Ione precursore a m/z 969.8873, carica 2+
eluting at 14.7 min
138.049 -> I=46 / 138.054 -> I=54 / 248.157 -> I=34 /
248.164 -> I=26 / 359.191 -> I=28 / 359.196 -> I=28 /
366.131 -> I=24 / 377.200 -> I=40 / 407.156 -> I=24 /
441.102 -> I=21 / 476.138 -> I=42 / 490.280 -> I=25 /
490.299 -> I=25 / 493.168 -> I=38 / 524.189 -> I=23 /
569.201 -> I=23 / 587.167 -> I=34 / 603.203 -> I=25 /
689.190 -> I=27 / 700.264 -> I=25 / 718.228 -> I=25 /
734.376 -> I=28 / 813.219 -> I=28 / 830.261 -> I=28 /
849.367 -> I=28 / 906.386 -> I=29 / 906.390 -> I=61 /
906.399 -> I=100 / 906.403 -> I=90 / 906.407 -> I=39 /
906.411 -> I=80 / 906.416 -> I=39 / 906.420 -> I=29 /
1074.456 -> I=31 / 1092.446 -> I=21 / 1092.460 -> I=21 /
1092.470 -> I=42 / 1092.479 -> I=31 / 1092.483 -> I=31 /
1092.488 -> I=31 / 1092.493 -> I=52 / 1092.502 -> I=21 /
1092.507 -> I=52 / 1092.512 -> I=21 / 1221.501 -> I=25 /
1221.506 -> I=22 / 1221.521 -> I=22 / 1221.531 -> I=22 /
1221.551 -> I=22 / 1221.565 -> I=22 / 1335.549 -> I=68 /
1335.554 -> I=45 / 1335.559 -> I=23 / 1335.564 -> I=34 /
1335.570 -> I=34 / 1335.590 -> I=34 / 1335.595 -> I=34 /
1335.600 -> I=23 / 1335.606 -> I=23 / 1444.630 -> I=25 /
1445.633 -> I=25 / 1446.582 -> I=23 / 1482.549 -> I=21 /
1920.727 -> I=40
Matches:
1) MDDNQNEWGDEDLETK [99%]
Mods: none
Monoisotopic mass: 1937.7585 Da
Bond coverage: 9 of 15
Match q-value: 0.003
Protein: Neurogenic locus notch homolog protein 1 (NOTCH1, P46531)
Protein positions: 1806-1821
Measured neutral mass: 1937.760 Da
Labelled peaks: 248.157 -> y2, 359.191 -> y3-H2O, 377.200 -> y3, 476.138 -> b4, 490.280 -> y4, 587.167 -> b5-NH3, 718.228 -> b6, 830.261 -> b7-NH3, 849.367 -> y7, 906.407 -> y8, 1074.456 -> y9-H2O, 1092.483 -> y9, 1221.531 -> y10, 1335.570 -> y11, 1445.633 -> y12-H2O, 1446.582 -> y12-NH3

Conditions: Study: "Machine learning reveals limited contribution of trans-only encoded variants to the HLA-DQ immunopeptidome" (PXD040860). The origin of the sample is Homo sapiens. Recorded for this sample: run type: fraction series; material: HLA-homozygous B lymphoblastoid cells; medium: RPMI with 15% fetal bovine serum and sodium pyruvate; extract: HLA-DQ-bound peptides (SPVL3 antibody affinity eluate); fraction: RP-HPLC fraction 19. The peptides were measured without protease digestion. Analysis was carried out on TripleTOF 5600.